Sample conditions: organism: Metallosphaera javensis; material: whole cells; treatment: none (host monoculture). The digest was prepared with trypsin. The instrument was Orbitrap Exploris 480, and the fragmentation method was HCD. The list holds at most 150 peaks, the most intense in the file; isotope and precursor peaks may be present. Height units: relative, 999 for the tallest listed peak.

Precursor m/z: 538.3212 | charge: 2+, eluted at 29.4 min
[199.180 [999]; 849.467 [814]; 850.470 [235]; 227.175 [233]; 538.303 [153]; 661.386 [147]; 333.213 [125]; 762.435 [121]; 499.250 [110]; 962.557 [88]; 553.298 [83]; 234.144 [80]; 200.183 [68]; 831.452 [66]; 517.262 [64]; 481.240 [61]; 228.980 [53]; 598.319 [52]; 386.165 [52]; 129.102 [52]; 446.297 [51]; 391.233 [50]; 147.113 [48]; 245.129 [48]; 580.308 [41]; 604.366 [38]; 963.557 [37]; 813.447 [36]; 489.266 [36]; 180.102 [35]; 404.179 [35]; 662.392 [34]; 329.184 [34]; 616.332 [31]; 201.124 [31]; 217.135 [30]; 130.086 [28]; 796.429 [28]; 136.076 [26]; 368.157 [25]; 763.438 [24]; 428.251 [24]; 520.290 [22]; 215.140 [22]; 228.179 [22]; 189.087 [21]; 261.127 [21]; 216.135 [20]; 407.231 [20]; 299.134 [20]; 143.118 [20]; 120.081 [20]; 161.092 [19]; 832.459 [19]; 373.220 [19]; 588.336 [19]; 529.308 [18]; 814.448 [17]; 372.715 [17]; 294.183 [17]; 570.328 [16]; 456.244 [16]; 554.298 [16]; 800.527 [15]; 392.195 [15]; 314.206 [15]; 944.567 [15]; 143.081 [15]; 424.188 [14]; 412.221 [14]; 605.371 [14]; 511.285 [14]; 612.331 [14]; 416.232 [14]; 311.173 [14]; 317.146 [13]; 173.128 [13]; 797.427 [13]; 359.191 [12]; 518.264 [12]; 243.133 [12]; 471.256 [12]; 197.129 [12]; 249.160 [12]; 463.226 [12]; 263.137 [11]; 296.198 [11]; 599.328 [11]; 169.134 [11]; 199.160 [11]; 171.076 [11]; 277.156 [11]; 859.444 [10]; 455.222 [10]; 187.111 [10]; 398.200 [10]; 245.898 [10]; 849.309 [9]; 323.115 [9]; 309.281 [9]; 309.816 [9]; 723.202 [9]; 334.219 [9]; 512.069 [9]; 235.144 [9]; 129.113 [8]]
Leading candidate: IISTGGTIVSK 99%
Modified residues: none
Formula: C47H86N12O16
Calculated monoisotopic mass: 1074.6285 Da
Mass error: -0.6 ppm
Share of listed intensity explained: 68%
Cleavages seen: 9 of 10
Neutral mass: 1074.628 Da
Identified fragments:
mz,ion
199.180,a2
849.467,y9
850.470,y9 13C
227.175,b2
661.386,y7
333.213,y3
762.435,y8
962.557,y10
234.144,y2
200.183,a2 13C
831.452,y9-H2O
129.102,y1-H2O
446.297,y4
147.113,y1
604.366,y6
963.557,y10 13C
662.392,y7 13C
329.184,int GGTI
201.124,int IS
130.086,y1-NH3
763.438,y8 13C
215.140,int TI
228.179,b2 13C
189.087,int ST
216.135,y2-H2O
161.092,int ST-CO
832.459,y9-H2O 13C
372.715,y8-H2O++
314.206,b3
605.371,y6 13C
511.285,b6-H2O
612.331,b7-H2O
416.232,y9-H2O++
317.146,int TGGT
173.128,int IS-CO
197.129,int TI-H2O
296.198,b3-H2O
171.076,int ST-H2O
334.219,y3 13C
Probable co-eluting peptide: LM[Oxidation]YVPPPDK, 2+, precursor 538.28. Ions: b2 261.127, y3 359.191, b3 424.188, y4 456.244, y5 553.298